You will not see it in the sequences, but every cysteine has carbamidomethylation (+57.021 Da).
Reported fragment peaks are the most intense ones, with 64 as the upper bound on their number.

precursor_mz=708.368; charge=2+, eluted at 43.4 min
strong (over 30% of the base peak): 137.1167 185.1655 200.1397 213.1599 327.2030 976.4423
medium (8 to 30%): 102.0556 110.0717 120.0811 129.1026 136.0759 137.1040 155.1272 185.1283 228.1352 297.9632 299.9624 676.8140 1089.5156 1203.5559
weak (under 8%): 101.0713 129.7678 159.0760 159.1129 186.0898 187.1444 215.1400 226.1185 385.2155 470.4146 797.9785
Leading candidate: VINLNDNTFTEK[Label:13C(6)15N(2)] [high, 85%]
Modified residues: a heavy SILAC label on K12
Molecular formula: C55[13C]6H98N14[15N]2O22
Intensity explained: 70%
Order not fixed by the main ion series: V1-I2, N5-F9, T10-E11
Fragment matches: 155.1272 = y1; 385.2155 = y3; 976.4423 = y8; 1089.5156 = y9; 1203.5559 = y10; 213.1599 = b2; 327.2030 = b3; 137.1167 = y1-18; 185.1655 = a2; 200.1397 = int IN-28; 228.1352 = int IN; 102.0556 = imm E; 120.0811 = imm F

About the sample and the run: Experimental condition: organism: Homo sapiens; hepatitis C virus; strain: Huh7.5; material: cell lysate streptavidin pull-down; extract: biotinylated proteins, streptavidin enrichment, in-gel trypsin digest. Protease: trypsin. Instrument = Q Exactive; fragmentation = HCD.